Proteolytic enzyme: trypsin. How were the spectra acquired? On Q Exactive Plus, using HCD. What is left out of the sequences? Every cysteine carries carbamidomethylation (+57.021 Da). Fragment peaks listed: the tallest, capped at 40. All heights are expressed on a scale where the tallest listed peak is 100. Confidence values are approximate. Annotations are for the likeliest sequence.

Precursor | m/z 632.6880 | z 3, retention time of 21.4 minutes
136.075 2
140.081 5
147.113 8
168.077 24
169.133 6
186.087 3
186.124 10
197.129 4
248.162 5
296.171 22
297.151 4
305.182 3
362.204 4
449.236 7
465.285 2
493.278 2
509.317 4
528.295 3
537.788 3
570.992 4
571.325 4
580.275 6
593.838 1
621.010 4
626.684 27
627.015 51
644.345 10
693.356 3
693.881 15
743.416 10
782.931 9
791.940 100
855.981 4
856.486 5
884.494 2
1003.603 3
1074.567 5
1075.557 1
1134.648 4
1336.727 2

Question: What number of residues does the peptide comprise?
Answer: Length: 19 residues.

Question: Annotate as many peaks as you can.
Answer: 147.113 y1 +K; 248.162 y2 +T; 305.182 y3 +G; 362.204 y4 +G; 449.236 y5 +S; 580.275 y6 +M; 693.356 y7 +I; 1074.567 y11; 537.788 y11^2; 644.345 y13^2 +GR; 693.881 y14^2 +V; 743.416 y15^2 +V; 791.940 y16^2 +P; 528.295 y16^3; 855.981 y17^2 +K; 570.992 y17^3; 884.494 y18^2 +G; 186.087 b2 +QG; 782.931 y16-18^2; 168.077 b2-18; 296.171 b3-18; 493.278 b5-17; 593.838 b12-17^2; 626.684 p-18^3; 627.015 p-17^3; 169.133 int. PV-28; 186.124 int. GK; 197.129 int. PV; 509.317 int. PVVGR; 571.325 y17^3 iso1; 856.486 y17^2 iso1

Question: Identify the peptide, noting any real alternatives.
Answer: QGKPVVGRPGNIIMSGGTK (confidence 99%)